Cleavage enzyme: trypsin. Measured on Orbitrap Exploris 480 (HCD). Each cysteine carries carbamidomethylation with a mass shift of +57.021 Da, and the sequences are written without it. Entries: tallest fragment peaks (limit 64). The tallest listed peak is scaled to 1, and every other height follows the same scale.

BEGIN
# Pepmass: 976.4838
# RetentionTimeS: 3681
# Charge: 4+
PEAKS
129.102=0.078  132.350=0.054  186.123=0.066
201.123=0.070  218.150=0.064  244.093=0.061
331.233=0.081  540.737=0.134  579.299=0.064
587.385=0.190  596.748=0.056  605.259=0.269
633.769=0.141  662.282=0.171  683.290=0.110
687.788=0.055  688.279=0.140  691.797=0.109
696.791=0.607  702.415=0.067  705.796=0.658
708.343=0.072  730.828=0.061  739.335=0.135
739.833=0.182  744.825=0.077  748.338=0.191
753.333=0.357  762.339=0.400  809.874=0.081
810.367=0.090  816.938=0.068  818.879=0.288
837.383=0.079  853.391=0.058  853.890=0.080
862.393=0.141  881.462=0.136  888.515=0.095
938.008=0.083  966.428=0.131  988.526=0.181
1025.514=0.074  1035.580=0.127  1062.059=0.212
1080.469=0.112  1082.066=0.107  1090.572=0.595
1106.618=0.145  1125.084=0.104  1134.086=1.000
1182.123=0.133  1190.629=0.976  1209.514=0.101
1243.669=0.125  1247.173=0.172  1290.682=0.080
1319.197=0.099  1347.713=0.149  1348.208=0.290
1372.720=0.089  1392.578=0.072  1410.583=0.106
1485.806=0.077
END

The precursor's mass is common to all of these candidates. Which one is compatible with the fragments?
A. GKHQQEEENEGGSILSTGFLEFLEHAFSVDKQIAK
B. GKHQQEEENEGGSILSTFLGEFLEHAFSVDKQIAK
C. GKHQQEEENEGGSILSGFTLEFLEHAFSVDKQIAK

C. In terms of matched b and y ions, the counts are 36 for A, 35 for B and 38 for C.

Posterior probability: 99%
Fragment matches:
y1-H2O	129.10
b2	186.12
y2-NH3	201.12
y2	218.15
internal EN	244.09
y3	331.23
b9^2	540.74
b5	579.30
y5	587.39
b10-NH3^2	596.75
b10^2	605.26
b11^2	633.77
b12^2	662.28
b13-H2O^2	696.79
y6	702.42
b13^2	705.80
b6	708.34
b14-H2O^2	753.33
b14^2	762.34
b15-H2O^2	809.87
b15-NH3^2	810.37
y14^2	816.94
b15^2	818.88
b7	837.38
b16-H2O^2	853.39
b16-NH3^2	853.89
b16^2	862.39
y15^2	881.46
y8	888.52
y16^2	938.01
b8	966.43
y17^2	988.53
y9	1035.58
y18^2	1062.06
b9	1080.47
y19-NH3^2	1082.07
y19^2	1090.57
y10	1106.62
y20-H2O^2	1125.08
y20^2	1134.09
y21-NH3^2	1182.12
y21^2	1190.63
b10	1209.51
y11	1243.67
y22^2	1247.17
y23^2	1290.68
y24^2	1319.20
y25^2	1347.71
y25^2 M+1	1348.21
y12	1372.72
b13-H2O	1392.58
b13	1410.58
y13	1485.81